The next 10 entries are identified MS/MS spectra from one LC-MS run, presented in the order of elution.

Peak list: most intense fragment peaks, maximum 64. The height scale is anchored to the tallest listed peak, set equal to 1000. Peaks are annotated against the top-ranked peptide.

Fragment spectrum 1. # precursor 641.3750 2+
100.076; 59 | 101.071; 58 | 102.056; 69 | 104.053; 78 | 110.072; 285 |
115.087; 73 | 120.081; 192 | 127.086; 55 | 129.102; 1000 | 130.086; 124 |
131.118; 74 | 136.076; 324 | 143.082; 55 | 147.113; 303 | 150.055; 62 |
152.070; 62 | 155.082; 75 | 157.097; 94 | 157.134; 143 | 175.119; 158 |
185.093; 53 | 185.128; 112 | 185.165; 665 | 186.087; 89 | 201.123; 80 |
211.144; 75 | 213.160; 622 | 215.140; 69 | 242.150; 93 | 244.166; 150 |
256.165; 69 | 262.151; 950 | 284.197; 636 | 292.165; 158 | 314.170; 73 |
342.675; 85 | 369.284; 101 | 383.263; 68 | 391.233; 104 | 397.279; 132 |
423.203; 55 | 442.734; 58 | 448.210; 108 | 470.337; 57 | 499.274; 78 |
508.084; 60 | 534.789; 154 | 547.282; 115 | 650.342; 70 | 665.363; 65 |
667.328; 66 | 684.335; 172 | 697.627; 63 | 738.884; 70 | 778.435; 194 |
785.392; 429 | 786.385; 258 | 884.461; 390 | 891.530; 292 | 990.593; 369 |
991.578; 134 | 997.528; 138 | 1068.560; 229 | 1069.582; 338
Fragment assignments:
- y1, 175.119
- y2, 262.151
- y4, 448.210
- y5, 547.282
- y6, 684.335
- y6++, 342.675
- y7, 785.392
- y8, 884.461
- y8++, 442.734
- y9, 997.528
- y9++, 499.274
- y10++, 534.789
- b2, 213.160
- b3, 284.197
- b4, 397.279
- a2, 185.165
- a4, 369.284
- internal AI-CO, 157.134
- internal AI, 185.128
- internal VT, 201.123
- internal VAIV, 383.263
- imm. H, 110.072
Possible peptides:
1. LVAIVTHVADSR picked at isotope +1 (prob. 99%)
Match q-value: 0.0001; Protein's organism: Anaerostipes caccae

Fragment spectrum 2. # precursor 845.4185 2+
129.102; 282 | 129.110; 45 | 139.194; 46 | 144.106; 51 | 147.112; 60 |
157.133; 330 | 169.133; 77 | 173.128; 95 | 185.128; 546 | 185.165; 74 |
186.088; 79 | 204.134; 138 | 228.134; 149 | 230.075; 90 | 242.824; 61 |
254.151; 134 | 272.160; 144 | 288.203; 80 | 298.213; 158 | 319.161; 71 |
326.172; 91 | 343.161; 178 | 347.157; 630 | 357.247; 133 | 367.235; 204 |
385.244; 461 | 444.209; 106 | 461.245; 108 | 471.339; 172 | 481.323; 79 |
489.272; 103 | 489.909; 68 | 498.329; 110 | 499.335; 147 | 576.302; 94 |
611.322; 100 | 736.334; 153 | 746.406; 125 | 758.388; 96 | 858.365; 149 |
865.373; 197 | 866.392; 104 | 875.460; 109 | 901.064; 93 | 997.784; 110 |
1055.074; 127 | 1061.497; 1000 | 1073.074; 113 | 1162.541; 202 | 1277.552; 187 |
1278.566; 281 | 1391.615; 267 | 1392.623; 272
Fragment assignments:
- y1, 147.112
- y2, 204.134
- y3, 319.161
- y5, 489.272
- y6, 576.302
- y7, 736.334
- y8, 865.373
- y10, 1061.497
- y11, 1162.541
- y12, 1277.552
- y13, 1391.615
- b2, 185.128
- b3, 298.213
- y1-H2O, 129.102
- a2, 157.133
- internal PVE, 326.172
- internal LND, 343.161
- internal LNDT, 444.209
- y12 isotope, 1278.566
- y13 isotope, 1392.623
Possible peptides:
1. AILNDTPVEC[+57.0215]SGLDGK picked at isotope +1 (prob. 99%)
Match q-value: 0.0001; Protein's organism: Anaerostipes caccae

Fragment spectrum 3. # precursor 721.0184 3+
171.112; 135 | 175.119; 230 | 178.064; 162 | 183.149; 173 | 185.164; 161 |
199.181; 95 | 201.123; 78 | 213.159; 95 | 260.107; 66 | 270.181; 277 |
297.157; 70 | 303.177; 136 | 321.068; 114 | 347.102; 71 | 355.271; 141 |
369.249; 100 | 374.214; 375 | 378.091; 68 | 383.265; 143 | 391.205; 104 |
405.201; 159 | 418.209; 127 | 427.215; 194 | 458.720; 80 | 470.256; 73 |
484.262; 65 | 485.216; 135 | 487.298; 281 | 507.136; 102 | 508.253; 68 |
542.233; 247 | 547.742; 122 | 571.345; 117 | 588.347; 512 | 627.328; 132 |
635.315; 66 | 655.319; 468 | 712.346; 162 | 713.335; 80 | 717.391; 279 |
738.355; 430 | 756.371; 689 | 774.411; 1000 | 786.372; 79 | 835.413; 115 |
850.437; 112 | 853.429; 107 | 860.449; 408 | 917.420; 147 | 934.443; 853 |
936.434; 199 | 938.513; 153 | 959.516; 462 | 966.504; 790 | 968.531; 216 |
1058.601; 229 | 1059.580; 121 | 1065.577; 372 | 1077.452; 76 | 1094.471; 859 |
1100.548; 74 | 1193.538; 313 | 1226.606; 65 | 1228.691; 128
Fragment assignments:
- y1, 175.119
- y2, 303.177
- y3, 374.214
- y4, 487.298
- y5, 588.347
- y6, 717.391
- y7, 774.411
- y8, 934.443
- y9, 1094.471
- y9++, 547.742
- y10, 1193.538
- b4, 485.216
- b5, 542.233
- b6, 655.319
- b7, 756.371
- b8, 853.429
- b8++, 427.215
- b9, 966.504
- b10, 1065.577
- y8-NH3, 917.420
- y8-H2O++, 458.720
- y9-NH3, 1077.452
- b7-H2O, 738.355
- b8-H2O, 835.413
- b8-H2O++, 418.209
- a6, 627.328
- a9, 938.513
- internal GI, 171.112
- internal IV-CO, 185.164
- internal IV, 213.159
- internal VC[+57.0215], 260.107
- internal C[+57.0215]C[+57.0215], 321.068
- internal C[+57.0215]GE, 347.102
- internal C[+57.0215]C[+57.0215]G, 378.091
- internal C[+57.0215]C[+57.0215]GE, 507.136
Possible peptides:
1. AFEHGITPIVC[+57.0215]C[+57.0215]GETLAQR picked at isotope +2 (prob. 99%)
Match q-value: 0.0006; Protein's organism: Anaerostipes caccae

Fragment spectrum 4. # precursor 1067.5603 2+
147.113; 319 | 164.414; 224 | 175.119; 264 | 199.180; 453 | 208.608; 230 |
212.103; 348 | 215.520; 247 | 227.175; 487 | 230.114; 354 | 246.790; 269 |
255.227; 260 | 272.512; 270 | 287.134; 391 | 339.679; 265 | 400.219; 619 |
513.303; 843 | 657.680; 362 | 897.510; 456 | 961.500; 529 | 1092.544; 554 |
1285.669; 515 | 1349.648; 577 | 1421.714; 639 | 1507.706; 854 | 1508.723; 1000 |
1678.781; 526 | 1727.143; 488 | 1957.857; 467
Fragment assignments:
- y1, 147.113
- y9, 961.500
- y10, 1092.544
- y13, 1349.648
- y15, 1507.706
- b2, 227.175
- b5, 513.303
- a2, 199.180
- internal SAA-H2O, 212.103
- internal SAA, 230.114
- internal TQG, 287.134
- internal ITQG, 400.219
- y15 isotope, 1508.723
Possible peptides:
1. IITQGISAAADMPM[+15.9949]AADSLIK picked at isotope +1 (prob. 85%)
2. IITQGISAAADMP[+15.9949]MAADSLIK picked at isotope +1 (prob. 5%)
Too few site-determining ions to place the modification firmly.
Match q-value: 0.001; Protein's organism: Anaerostipes caccae

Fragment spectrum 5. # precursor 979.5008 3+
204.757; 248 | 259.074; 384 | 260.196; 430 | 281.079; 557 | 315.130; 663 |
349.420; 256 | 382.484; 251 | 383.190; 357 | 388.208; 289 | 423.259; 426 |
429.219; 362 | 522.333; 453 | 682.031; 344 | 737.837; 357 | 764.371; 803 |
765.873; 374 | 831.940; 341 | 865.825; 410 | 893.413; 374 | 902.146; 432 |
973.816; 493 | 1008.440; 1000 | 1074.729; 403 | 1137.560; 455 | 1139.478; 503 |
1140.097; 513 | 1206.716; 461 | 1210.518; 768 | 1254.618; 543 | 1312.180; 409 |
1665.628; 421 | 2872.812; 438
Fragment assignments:
- y2, 260.196
- y3, 423.259
- y4, 522.333
- y10, 1206.716
- y19++, 1140.097
- y21++, 1254.618
- b3, 315.130
- y14-NH3++, 831.940
Possible peptides:
1. ANELNDDQLKDQESEVQKLTDVYIK picked at isotope +1 (prob. 90%)
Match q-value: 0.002; Protein's organism: Anaerostipes caccae

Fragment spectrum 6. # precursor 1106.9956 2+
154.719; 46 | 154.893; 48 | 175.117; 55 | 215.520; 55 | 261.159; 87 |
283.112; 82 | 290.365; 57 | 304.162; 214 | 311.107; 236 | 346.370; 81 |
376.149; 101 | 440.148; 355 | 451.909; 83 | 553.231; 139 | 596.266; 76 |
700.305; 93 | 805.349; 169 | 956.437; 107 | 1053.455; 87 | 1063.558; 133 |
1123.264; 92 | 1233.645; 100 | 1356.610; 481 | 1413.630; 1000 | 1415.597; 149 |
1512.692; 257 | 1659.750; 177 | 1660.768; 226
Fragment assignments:
- y1, 175.117
- y2, 304.162
- y6, 805.349
- y11, 1356.610
- y12, 1413.630
- y13, 1512.692
- y14, 1659.750
- b2, 311.107
- b3, 440.148
- b4, 553.231
- b5, 700.305
- b3-CH4SO, 376.149
- a2, 283.112
- internal LF, 261.159
Possible peptides:
1. M[+15.9949]YELFVGPPELDAEWDER picked at isotope +1 (prob. 90%)
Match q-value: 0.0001; Protein's organism: Anaerostipes caccae

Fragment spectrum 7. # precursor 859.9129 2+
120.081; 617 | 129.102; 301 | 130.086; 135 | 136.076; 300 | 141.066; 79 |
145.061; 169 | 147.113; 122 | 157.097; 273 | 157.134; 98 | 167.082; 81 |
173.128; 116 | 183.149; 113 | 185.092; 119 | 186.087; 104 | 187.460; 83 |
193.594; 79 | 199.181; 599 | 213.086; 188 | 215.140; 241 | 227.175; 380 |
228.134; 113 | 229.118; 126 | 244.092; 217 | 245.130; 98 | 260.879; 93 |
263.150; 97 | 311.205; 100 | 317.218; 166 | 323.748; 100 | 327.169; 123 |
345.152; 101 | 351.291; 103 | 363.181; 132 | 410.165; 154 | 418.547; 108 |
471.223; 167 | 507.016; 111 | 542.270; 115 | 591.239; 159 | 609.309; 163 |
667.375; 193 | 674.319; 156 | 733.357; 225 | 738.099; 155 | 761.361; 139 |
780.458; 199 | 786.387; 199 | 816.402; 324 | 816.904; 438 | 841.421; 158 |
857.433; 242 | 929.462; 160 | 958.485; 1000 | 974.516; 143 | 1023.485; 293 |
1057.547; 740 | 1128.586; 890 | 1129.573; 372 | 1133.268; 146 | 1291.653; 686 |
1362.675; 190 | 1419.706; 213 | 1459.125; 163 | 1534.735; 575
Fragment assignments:
- y3, 363.181
- y6, 786.387
- y7, 857.433
- y8, 958.485
- y9, 1057.547
- y10, 1128.586
- y11, 1291.653
- y12, 1362.675
- y13, 1419.706
- y14, 1534.735
- y15++, 816.402
- b2, 185.092
- b6, 591.239
- b2-H2O, 167.082
- b5-H2O, 410.165
- a2, 157.097
- internal PN[+0.9840], 213.086
- internal N[+0.9840]GA, 244.092
- internal IM, 245.130
- imm. F, 120.081
- imm. Y, 136.076
- y15++ isotope, 816.904
Possible peptides:
1. SPN[+0.9840]GAYAVTAYFIMGR (prob. 99%)
Precursor error: -1.2 ppm; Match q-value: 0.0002; Protein's organism: Anaerostipes caccae

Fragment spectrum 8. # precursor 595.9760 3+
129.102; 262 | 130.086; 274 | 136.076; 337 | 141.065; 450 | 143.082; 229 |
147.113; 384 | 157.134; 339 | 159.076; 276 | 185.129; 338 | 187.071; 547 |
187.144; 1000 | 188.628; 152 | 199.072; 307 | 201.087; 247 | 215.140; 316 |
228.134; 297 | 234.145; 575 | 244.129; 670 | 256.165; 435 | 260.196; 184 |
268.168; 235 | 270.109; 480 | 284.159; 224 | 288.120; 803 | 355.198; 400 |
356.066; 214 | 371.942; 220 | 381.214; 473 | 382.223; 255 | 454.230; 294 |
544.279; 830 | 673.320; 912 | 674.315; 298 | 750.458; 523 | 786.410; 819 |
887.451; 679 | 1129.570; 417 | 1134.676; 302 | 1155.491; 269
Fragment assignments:
- y1, 147.113
- y2, 234.145
- y3, 381.214
- y4, 544.279
- y5, 673.320
- y6, 786.410
- y7, 887.451
- b2, 187.071
- b3, 288.120
- y1-H2O, 129.102
- y1-NH3, 130.086
- b3-H2O, 270.109
- b5-H2O, 454.230
- a2, 159.076
- internal AA, 143.082
- internal IA-CO, 157.134
- internal IA, 185.129
- internal TI-CO, 187.144
- internal TI, 215.140
- internal LN, 228.134
- internal IAA, 256.165
- imm. Y, 136.076
Possible peptides:
1. ADTIAALNQTIEYFSK picked at isotope +1 (prob. 99%)
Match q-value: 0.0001; Protein's organism: Anaerostipes caccae

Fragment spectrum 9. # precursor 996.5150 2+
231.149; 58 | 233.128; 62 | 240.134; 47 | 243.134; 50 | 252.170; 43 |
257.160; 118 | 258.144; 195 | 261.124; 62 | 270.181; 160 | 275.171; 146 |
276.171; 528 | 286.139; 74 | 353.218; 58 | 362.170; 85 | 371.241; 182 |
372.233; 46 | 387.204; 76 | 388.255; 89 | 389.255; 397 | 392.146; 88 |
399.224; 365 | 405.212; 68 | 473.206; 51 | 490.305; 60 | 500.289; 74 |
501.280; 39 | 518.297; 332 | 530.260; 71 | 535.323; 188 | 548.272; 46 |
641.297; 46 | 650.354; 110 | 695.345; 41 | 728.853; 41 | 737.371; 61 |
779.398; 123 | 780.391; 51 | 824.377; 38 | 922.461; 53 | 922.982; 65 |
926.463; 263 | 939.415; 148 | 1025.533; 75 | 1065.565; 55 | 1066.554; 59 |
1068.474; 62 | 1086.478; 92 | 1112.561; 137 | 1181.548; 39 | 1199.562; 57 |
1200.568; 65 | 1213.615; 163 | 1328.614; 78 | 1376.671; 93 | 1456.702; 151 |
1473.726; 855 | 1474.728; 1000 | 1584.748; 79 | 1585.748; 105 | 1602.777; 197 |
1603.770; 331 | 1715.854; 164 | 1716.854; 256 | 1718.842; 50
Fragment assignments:
- y2, 275.171
- y3, 388.255
- y4, 535.323
- y5, 650.354
- y6, 779.398
- y7, 926.463
- y8, 1025.533
- y9, 1112.561
- y10, 1213.615
- y11, 1376.671
- y12, 1473.726
- y12++, 737.371
- y13, 1602.777
- y14, 1715.854
- b2, 276.171
- b3, 389.255
- b4, 518.297
- b9, 1065.565
- b12, 1456.702
- b12++, 728.853
- b13, 1603.770
- b14, 1716.854
- y2-H2O, 257.160
- y2-NH3, 258.144
- y9-NH3++, 548.272
- y13-H2O, 1584.748
- b3-H2O, 371.241
- b3-NH3, 372.233
- b4-H2O, 500.289
- b13-H2O, 1585.748
- a4, 490.305
- internal PY-CO, 233.128
- internal IE, 243.134
- internal PY, 261.124
- internal PYT, 362.170
- internal FED, 392.146
- internal PYTSVF, 695.345
- y12 isotope, 1474.728
Possible peptides:
1. FKIEPYTSVFEDFIQK picked at isotope +1 (prob. 99%)
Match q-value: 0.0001; Protein's organism: Anaerostipes caccae

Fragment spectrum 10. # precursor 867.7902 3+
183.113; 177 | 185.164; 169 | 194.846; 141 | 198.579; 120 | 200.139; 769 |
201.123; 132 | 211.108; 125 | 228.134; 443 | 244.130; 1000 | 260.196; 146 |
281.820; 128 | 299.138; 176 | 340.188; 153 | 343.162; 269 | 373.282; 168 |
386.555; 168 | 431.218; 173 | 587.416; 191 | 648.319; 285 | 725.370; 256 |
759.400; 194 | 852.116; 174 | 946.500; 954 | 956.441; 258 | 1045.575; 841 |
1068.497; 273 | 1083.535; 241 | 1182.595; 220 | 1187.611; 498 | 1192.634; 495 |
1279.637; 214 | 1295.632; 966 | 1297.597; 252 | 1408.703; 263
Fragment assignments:
- y2, 260.196
- y3, 373.282
- y5, 587.416
- y8, 946.500
- y9, 1045.575
- y10, 1192.634
- b2, 228.134
- b3, 343.162
- b8, 956.441
- b11, 1295.632
- b11++, 648.319
- b12, 1408.703
- b2-NH3, 211.108
- a2, 200.139
- internal PLE, 340.188
Possible peptides:
1. NLDVNERDPLEIFVDEDTIILK picked at isotope +1 (prob. 90%)
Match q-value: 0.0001; Protein's organism: Anaerostipes caccae

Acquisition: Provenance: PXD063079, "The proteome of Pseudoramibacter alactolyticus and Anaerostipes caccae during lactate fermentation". Organisms in this study: Anaerostipes caccae and Pseudoramibacter alactolyticus. The sample: material: cells; time: mid-exponential phase. The digesting enzyme was trypsin. Acquisition: HCD on Q Exactive.